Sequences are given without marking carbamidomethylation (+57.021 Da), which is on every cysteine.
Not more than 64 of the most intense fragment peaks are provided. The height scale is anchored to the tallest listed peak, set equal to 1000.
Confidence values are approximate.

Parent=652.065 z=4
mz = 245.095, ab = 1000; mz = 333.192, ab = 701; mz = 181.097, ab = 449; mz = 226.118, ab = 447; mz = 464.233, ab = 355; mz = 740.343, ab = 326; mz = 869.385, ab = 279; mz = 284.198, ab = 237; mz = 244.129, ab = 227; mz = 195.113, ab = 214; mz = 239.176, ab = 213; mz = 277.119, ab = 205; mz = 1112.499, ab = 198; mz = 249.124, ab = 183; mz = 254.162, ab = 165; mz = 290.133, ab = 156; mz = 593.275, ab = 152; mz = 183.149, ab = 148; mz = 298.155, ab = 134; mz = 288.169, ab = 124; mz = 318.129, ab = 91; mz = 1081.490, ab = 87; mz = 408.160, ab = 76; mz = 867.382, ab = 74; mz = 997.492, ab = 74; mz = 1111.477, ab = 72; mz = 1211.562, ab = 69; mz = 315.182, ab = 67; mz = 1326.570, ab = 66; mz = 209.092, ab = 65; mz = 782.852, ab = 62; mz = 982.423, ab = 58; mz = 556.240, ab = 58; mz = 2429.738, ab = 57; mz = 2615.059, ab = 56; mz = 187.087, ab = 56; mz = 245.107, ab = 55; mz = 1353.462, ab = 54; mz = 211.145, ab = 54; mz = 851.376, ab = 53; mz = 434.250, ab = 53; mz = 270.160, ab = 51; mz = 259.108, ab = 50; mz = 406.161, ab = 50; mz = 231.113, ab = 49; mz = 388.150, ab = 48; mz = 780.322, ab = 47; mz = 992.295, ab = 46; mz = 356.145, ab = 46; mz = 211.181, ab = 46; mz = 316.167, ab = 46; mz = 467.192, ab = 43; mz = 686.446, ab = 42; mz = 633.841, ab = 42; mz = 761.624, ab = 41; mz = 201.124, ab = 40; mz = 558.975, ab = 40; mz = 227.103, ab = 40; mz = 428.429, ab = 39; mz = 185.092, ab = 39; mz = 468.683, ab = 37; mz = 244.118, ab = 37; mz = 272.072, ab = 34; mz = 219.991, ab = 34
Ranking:
- GLLPM(+15.99)PRPEEEEVDKEFEMWK: 90%
Modifications: oxidation on M5
Chemical formula: C116H177N27O37S2
Calculated monoisotopic mass: 2604.2240 Da
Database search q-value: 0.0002
Neutral mass: 2604.231 Da
Order not shown by the fragments: G1-L3, P4-V13, D14-K15, W20-K21
Fragment ions: 284.198 [b3], 315.182 [y2-H2O], 316.167 [y2-NH3], 333.192 [y2], 356.145 [PEE internal], 388.150 [EFE-H2O internal], 406.161 [EFE internal], 408.160 [FEM internal], 464.233 [y3], 593.275 [y4], 740.343 [y5], 851.376 [y6-H2O], 869.385 [y6], 1112.499 [y8]

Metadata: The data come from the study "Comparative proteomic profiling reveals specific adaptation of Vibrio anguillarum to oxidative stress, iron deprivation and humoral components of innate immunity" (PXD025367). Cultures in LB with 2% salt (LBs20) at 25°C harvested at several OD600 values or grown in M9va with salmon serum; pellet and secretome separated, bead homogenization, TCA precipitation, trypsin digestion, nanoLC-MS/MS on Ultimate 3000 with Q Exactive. Conditions of this sample: organism: Vibrio anguillarum. The peptides come from proteins digested with trypsin. Acquisition: HCD on Q Exactive.